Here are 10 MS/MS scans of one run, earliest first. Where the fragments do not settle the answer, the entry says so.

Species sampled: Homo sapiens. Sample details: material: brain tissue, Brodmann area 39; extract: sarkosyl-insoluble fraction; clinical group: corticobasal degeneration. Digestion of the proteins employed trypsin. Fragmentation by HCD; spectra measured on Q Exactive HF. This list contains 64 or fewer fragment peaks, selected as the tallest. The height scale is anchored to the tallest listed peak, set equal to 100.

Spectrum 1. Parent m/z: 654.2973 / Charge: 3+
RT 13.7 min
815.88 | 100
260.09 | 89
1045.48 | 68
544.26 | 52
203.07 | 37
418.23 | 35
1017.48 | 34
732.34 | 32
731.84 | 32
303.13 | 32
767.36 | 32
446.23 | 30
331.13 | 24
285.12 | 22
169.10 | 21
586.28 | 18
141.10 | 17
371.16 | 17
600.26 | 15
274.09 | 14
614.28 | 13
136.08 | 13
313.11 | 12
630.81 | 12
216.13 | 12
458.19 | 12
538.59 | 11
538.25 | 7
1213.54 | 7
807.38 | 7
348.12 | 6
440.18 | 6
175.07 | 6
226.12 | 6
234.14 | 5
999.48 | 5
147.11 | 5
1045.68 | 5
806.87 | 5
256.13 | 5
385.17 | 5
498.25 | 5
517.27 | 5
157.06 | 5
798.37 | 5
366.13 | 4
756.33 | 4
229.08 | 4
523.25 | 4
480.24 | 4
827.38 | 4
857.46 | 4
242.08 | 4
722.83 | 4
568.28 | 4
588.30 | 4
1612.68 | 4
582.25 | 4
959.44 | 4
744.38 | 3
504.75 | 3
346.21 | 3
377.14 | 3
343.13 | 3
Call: SDGAPASDSKPGSSEAAPS(+27.99)SK (0.85)
Mods: formylation on S19 | Elemental formula: C78H125N23O36 | Precursor mass error: +2.2 ppm | Bonds covered: 13 of 20 | From protein: Brain acid soluble protein 1 (BASP1, P80723) | Protein positions: 164-184 | Order taken from the database: S1-D2, S7-D8, S9-K10, P11-E15
Peak annotations:
141.10 int. AP-CO
147.11 y1
169.10 int. AP
175.07 a2
203.07 b2
216.13 y2-H2O
226.12 int. GAP
234.14 y2
242.08 b3-H2O
256.13 int. PAS
260.09 b3
303.13 a4
313.11 b4-H2O
331.13 b4
371.16 int. PASD
446.23 y4
458.19 int. PASDS
517.27 y5
523.25 y11^2
586.28 int. PASDSK
588.30 y6
630.81 y13^2
722.83 y15-H2O^2
731.84 y15^2
732.34 y15^2 13C
767.36 y16^2
806.87 b18^2
807.38 y17-NH3^2
815.88 y17^2
1045.48 y11

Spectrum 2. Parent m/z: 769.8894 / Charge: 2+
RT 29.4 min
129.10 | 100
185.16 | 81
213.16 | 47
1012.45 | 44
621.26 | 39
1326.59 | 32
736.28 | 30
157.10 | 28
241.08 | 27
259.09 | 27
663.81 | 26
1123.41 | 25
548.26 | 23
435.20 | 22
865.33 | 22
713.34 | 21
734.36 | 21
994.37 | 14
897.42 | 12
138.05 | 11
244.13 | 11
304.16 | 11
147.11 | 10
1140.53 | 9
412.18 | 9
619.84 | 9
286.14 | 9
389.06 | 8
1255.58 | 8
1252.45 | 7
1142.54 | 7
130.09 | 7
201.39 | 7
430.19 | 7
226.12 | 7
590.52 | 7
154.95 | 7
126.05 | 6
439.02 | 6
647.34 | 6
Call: IVADKDYSVTANS(+27.99)K (0.85)
Mods: formylation on S13 | Elemental formula: C66H107N17O25 | Precursor mass error: +1.2 ppm | Bonds covered: 10 of 13 | From protein: L-lactate dehydrogenase B chain (LDHB, P07195) | Protein positions: 78-91 | Order taken from the database: T10-S13
Peak annotations:
129.10 y1-H2O
130.09 y1-NH3
147.11 y1
185.16 a2
213.16 b2
244.13 y2-H2O
430.19 y4-NH3
548.26 y5
647.34 y6
663.81 y12^2
713.34 y13^2
734.36 y7
897.42 y8
1012.45 y9
1140.53 y10
1255.58 y11
1326.59 y12

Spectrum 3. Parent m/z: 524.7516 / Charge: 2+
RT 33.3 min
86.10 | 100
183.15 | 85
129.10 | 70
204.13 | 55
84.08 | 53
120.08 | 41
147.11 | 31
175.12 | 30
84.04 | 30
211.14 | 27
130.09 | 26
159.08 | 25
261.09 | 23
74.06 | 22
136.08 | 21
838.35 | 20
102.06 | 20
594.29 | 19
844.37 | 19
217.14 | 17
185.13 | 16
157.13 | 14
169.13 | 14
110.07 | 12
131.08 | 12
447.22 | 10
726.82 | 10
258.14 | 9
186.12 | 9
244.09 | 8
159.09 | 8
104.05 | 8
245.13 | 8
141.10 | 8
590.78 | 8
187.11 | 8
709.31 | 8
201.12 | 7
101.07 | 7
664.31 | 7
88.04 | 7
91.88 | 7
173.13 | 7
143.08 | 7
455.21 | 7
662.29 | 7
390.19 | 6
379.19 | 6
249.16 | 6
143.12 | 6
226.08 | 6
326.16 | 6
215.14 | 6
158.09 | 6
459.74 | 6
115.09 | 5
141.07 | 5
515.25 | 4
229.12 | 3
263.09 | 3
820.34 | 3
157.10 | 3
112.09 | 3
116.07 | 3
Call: PLEDFGNEK (0.99)
Mods: none | Elemental formula: C46H69N11O17 | Precursor mass error: +1.3 ppm | Bonds covered: 6 of 8 | From protein: Protein phosphatase 3 catalytic subunit alpha (PPP3CA, Q08209) | Protein positions: 235-243 | Order taken from the database: P1-L2, N7-E8
Peak annotations:
84.04 Imm-E-H2O
84.08 Imm-K-NH3
86.10 Imm-L/I
88.04 Imm-D
102.06 Imm-E
120.08 Imm-F
129.10 y1-H2O
130.09 y1-NH3
147.11 y1
183.15 a2
211.14 b2
258.14 y2-H2O
390.19 y3
447.22 y4
455.21 b4
594.29 y5
709.31 y6
820.34 y7-H2O
838.35 y7

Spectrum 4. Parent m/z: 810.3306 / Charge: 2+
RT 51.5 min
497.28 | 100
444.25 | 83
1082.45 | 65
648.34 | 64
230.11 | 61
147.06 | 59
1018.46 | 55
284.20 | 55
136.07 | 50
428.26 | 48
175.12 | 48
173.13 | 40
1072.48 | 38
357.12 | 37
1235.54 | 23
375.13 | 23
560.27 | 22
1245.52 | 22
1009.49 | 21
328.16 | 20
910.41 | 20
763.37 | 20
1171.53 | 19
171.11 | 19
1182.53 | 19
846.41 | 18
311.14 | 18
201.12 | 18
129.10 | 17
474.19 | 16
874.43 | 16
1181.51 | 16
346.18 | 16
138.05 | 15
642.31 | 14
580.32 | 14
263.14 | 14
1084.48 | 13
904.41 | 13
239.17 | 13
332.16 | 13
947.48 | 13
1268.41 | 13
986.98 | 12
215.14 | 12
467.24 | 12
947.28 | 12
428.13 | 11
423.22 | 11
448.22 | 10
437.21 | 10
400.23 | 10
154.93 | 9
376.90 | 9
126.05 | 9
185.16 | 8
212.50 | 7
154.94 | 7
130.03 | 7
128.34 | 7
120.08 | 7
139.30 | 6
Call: EAC(+71.04)YGDM(+15.99)DGFP(+15.99)GVR (0.70)
Peak annotations:
120.08 Imm-F
136.07 Imm-Y
175.12 y1
357.12 b3-H2O
375.13 b3
444.25 y4
648.34 y6
763.37 y7
910.41 y8
1082.45 y10
1245.52 y11

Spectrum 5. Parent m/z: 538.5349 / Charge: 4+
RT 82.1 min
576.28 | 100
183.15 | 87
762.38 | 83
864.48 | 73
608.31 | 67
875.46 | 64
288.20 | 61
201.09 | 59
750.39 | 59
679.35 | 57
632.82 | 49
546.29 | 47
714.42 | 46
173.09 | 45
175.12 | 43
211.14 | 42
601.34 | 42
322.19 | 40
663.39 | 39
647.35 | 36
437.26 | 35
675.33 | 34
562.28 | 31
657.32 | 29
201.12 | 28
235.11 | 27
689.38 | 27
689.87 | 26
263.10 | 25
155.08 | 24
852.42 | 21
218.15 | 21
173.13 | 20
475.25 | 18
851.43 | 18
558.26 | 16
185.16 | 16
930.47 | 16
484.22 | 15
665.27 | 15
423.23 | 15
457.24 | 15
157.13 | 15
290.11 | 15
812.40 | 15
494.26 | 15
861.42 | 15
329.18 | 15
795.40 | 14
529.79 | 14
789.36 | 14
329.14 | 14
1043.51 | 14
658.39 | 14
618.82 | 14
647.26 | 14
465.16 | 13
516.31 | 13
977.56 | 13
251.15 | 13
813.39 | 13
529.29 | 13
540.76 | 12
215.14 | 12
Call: AIHIQAEN(-17.03)GPHLLVEAEQAK (0.35)
Peak annotations:
157.13 a2
201.12 y2-NH3
218.15 y2
322.19 b3
329.14 int. QAE
329.18 y3-NH3
457.24 y4-H2O
475.25 y4
546.29 y5
576.28 b11^2
632.82 b12^2
657.32 y6-H2O
675.33 y6
689.38 b13^2
750.39 y14-H2O^2

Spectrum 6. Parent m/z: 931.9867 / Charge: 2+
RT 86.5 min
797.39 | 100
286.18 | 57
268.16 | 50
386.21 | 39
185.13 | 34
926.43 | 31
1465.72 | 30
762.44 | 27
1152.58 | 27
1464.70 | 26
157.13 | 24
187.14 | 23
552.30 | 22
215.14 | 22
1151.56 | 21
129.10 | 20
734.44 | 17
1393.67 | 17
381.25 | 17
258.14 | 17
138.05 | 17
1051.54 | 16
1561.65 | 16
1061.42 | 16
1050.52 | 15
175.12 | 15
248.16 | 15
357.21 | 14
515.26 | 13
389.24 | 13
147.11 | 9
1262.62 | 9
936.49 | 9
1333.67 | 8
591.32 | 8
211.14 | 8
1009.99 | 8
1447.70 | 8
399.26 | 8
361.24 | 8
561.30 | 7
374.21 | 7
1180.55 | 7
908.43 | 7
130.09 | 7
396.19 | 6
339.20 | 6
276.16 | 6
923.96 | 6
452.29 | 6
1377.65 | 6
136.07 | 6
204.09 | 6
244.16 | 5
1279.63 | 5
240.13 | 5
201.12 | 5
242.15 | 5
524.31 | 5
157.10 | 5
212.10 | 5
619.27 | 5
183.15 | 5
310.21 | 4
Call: AITIANQTNC(+71.04)PLYIT(+27.99)K (0.90)
Mods: propionamide on C10 and formylation on T15 | Elemental formula: C82H135N21O26S | Precursor mass error: -1.0 ppm | Bonds covered: 13 of 15 | From protein: Dihydropyrimidinase-related protein 2 (DPYSL2, Q16555) | Protein positions: 239-254 | Order taken from the database: A1-I2, P11-L12
Peak annotations:
129.10 y1-H2O
130.09 y1-NH3
136.07 Imm-Y
147.11 y1
157.13 a2
183.15 int. PL-CO
185.13 b2
187.14 int. IT-CO
211.14 int. PL
215.14 int. IT
258.14 y2-H2O
268.16 b3-H2O
276.16 y2
286.18 b3
374.21 int. PLY
381.25 b4-H2O
389.24 y3
399.26 b4
452.29 b5-H2O
552.30 y4
762.44 y6
936.49 y7
1050.52 y8
1151.56 y9
1262.62 y10-NH3
1279.63 y10
1393.67 y11
1447.70 y12-NH3
1464.70 y12

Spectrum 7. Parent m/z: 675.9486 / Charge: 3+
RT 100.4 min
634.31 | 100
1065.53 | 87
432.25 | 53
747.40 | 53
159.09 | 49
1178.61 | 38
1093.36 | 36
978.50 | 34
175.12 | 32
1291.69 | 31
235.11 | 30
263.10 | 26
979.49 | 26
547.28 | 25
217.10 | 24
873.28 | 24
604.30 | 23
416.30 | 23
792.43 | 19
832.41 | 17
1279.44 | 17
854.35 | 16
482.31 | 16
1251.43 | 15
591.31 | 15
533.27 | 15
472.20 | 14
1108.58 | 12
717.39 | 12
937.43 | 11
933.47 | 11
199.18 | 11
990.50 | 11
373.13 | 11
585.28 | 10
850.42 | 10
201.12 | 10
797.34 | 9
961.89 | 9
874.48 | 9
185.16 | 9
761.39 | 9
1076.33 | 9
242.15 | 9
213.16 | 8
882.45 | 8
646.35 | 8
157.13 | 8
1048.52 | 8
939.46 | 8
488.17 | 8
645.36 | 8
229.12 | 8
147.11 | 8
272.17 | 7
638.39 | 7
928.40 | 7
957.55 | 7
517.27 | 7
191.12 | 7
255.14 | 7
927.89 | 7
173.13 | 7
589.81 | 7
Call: NGFDQC(+71.04)DYGWLSDASVR, carrying a sodium ion in place of a proton (+21.982 Da) at an undetermined site (0.90)
From protein: Versican core protein (VCAN, P13611) | Protein positions: 289-305
Peak annotations:
159.09 Imm-W
175.12 y1
432.25 y4
547.28 y5
634.31 y6
747.40 y7
854.35 y14^2
873.28 b7
927.89 y15^2
933.47 y8
990.50 y9
1076.33 b9-NH3
1093.36 b9
1279.44 b10

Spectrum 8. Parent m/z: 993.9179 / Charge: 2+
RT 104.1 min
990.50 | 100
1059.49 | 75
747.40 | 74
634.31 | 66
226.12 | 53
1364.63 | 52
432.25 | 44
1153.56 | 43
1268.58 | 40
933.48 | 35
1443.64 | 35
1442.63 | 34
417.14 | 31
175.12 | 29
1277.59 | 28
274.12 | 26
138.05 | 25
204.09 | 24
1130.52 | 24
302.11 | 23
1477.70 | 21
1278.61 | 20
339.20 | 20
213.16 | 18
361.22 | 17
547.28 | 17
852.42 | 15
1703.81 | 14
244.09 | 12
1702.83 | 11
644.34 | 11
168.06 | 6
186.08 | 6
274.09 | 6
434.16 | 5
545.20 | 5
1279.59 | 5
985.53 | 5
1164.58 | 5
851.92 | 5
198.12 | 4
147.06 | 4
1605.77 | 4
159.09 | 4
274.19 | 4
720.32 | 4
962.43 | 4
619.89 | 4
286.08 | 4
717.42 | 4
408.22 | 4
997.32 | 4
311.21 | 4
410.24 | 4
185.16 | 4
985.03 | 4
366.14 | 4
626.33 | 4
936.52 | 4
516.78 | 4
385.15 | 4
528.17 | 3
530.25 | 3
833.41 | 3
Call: N(-17.03)GFDQC(+71.04)DYGWLSDASVR (0.70)
Peak annotations:
159.09 Imm-W
175.12 y1
244.09 int. DQ
274.12 a3
274.19 y2
302.11 b3
361.22 y3
417.14 b4
432.25 y4
528.17 b5-NH3
530.25 y5-NH3
545.20 b5
547.28 y5
634.31 y6
747.40 y7
933.48 y8
990.50 y9
997.32 b8
1153.56 y10
1268.58 y11
1442.63 y12
1443.64 y12 13C

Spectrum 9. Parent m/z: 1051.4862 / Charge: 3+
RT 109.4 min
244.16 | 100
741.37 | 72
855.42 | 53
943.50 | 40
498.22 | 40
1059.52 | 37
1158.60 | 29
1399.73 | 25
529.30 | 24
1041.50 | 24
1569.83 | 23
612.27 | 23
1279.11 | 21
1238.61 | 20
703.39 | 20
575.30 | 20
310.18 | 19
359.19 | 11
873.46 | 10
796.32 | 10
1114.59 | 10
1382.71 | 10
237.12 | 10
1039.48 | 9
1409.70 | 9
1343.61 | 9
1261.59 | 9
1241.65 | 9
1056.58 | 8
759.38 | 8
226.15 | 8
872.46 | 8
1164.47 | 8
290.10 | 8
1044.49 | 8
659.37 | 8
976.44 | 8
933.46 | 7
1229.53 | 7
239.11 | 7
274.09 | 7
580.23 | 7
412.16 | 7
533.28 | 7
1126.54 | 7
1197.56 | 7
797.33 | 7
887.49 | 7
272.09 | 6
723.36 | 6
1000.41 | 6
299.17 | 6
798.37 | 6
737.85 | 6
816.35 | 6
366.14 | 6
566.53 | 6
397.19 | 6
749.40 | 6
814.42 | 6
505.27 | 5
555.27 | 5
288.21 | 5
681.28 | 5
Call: TYM(+15.99)LAFDVNDEKN(+0.98)WGLSVYADKPETTK (0.50)
Peak annotations:
237.12 a2
412.16 b3
575.30 y5
703.39 y6
855.42 y15^2
1041.50 y18^2
1238.61 y11
1279.11 y22^2

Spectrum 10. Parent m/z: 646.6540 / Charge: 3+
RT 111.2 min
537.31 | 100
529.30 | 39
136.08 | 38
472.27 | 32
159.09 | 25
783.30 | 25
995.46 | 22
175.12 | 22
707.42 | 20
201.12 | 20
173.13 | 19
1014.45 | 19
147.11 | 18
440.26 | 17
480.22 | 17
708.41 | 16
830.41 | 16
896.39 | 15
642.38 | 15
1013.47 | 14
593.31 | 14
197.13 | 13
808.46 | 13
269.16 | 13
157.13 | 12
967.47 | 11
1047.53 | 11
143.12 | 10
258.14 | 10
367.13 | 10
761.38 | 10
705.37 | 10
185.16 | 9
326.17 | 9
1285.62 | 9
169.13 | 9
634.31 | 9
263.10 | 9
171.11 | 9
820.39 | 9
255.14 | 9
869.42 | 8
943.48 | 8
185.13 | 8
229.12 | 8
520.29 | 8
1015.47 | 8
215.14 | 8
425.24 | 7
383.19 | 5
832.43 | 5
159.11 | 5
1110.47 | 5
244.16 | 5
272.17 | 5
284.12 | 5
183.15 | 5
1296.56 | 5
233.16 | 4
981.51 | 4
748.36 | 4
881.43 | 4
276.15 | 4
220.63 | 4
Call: ISVGSDSDLVIWDPDAVK, carrying a sodium ion in place of a proton (+21.982 Da) at an undetermined site (0.40)
Peak annotations:
147.11 y1
159.09 Imm-W
159.11 y3^2
173.13 a2
201.12 b2
284.12 int. PDA
383.19 int. PDAV
529.30 y5
783.30 b8
830.41 y7
869.42 y16^2
896.39 b9
943.48 y8
967.47 a10
995.46 b10